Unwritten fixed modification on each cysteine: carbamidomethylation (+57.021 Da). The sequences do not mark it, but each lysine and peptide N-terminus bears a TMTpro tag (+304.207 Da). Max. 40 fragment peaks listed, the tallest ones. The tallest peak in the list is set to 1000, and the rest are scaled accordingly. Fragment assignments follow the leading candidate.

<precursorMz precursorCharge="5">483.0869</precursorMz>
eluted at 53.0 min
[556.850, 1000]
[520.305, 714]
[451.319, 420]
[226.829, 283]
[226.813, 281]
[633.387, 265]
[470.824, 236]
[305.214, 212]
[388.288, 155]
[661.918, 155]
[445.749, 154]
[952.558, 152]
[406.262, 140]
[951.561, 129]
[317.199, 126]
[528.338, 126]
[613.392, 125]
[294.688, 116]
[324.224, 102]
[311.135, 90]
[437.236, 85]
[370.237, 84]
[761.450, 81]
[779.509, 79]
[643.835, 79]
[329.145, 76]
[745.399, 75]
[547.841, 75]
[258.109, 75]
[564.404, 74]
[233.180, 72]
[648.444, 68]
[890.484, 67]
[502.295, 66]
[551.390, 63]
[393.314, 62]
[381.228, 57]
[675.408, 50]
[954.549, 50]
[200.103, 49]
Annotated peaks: 451.319 is y1 +K; 470.824 is y3²⁺ +GK; 528.338 is y4²⁺ +N(deam); 556.850 is y5²⁺ +G; 613.392 is y6²⁺ +L; 661.918 is y7²⁺ +P; 406.262 is b1 +T; 520.305 is b2 +N; 633.387 is b3 +L; 761.450 is b4 +Q; 890.484 is b5 +E; 502.295 is b2-H2O; 200.103 is internal AQ; 258.109 is internal QE; 311.135 is internal QEA-H2O; 329.145 is internal QEA; 305.214 is tag ion
Match: TNLQEAQPLGN(deam)GKK - 0.98
Molecular formula: C87[13C]21H182N22[15N]6O32 | Monoisotopic mass: 2410.4002 Da | Explained intensity: 61% | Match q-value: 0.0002 | Precursor neutral mass: 2410.398 Da

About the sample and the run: Digested with trypsin. Source instrument: Orbitrap Fusion Lumos.